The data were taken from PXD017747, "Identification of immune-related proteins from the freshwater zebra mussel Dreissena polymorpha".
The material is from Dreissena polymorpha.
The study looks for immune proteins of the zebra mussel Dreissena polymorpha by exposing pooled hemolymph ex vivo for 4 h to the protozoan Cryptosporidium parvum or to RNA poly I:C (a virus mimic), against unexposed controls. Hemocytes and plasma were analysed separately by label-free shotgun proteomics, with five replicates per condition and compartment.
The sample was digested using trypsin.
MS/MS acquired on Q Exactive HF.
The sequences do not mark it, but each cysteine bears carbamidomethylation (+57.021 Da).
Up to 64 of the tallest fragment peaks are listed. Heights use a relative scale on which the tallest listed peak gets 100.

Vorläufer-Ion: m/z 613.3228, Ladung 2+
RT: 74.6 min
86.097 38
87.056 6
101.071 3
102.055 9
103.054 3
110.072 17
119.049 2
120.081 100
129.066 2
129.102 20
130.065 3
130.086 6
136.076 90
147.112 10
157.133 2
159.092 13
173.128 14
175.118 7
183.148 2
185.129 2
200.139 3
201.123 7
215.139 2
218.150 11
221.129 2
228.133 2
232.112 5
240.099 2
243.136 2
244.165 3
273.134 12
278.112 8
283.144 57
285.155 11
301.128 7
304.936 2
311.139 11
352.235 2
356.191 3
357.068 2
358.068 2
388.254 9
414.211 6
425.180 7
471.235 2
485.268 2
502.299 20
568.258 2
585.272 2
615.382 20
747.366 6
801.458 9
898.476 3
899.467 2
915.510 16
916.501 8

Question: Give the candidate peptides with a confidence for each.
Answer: FYNWINGIAK, confident, 99%

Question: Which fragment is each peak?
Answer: Imm-L/I 86.097; Imm-N 87.056; Imm-F 120.081; y1-H2O 129.102; y1-NH3 130.086; Imm-Y 136.076; y1 147.112; internal IA-CO 157.133; Imm-W 159.092; internal IA 185.129; y2-H2O 200.139; y2-NH3 201.123; y2 218.150; internal IN 228.133; y5-NH3 2+ 243.136; internal NW-CO 273.134; internal YN 278.112; a2 283.144; internal ING 285.155; internal NW 301.128; b2 311.139; internal NGIA 356.191; y4 388.254; internal NWI 414.211; b3 425.180; internal WING 471.235; y5-NH3 485.268; y5 502.299; y6 615.382; y7 801.458; y8-NH3 898.476; y8 915.510